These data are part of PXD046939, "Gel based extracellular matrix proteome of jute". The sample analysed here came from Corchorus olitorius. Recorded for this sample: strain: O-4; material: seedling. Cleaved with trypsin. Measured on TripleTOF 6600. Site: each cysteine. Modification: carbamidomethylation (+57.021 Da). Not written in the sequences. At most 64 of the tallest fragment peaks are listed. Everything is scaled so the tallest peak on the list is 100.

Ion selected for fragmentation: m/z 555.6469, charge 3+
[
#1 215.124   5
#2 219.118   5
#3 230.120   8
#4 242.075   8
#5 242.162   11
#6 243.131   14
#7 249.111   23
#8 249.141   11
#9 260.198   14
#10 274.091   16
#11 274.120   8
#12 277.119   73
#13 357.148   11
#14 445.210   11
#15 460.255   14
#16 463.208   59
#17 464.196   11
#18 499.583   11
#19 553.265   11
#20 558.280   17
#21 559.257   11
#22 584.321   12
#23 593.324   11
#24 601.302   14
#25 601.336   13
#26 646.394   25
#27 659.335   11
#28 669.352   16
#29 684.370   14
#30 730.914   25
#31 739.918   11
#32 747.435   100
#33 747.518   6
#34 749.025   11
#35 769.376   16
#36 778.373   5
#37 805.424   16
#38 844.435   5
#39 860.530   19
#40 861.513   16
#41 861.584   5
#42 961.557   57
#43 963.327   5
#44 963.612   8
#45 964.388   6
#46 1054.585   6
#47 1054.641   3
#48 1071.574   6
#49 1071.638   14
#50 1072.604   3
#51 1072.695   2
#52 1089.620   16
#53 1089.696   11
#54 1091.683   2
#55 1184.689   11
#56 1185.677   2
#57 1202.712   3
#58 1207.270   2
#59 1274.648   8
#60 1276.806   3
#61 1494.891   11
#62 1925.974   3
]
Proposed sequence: SVFEIQTLTSWLLK, probability 0.99
Molecular formula: C79H125N17O22 | Precursor mass error: +0.2 ppm | Explained intensity: 58% | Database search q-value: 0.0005 | Residues whose order the peaks leave open: S1-V2, F3-E4, S10-L12, L13-K14
Fragment matches:
243.131	int. EI
260.198	y2
274.120	int. SW
277.119	int. FE
445.210	b4-H2O
463.208	b4
558.280	b5-H2O
593.324	y10-NH3 2+
646.394	y5
730.914	y12-H2O 2+
739.918	y12 2+
747.435	y6
805.424	b7
860.530	y7
961.557	y8
1071.638	y9-H2O
1072.604	y9-NH3
1089.620	y9
1184.689	y10-H2O
1185.677	y10-NH3
1202.712	y10
1274.648	b11-H2O